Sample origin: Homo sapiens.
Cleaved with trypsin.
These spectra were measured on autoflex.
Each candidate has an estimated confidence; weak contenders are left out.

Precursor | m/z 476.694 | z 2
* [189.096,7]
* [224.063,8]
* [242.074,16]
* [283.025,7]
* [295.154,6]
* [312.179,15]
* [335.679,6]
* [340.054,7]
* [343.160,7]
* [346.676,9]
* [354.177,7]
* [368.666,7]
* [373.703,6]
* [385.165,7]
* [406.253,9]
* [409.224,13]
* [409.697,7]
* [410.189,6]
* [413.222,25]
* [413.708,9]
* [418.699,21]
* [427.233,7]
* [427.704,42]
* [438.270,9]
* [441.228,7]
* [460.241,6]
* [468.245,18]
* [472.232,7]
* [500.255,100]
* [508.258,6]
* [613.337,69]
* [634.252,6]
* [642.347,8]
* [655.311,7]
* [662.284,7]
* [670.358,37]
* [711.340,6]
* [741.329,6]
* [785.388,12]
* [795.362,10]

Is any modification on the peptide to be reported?
Yes, it is modified: phosphorylation on S1.

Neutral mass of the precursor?
951.373 Da; that is (m/z − 1.00728) times 2.

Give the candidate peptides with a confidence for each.
S[Phospho]DGLSTHR, secure

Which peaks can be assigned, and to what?
242.074: b3-H3PO4, 295.154: y2-NH3, 312.179: y2, 335.679: y6^2+, 340.054: b3, 413.222: y3, 427.704: p-H3PO4^2+, 500.255: y4, 613.337: y5, 670.358: y6, 785.388: y7

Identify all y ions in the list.
y2, y3, y4, y5, y6 and y7.

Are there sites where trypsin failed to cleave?
No site was missed.

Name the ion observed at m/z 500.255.
m/z 500.255 is due to y4, that is, the last 4 residues (STHR), charge 1+.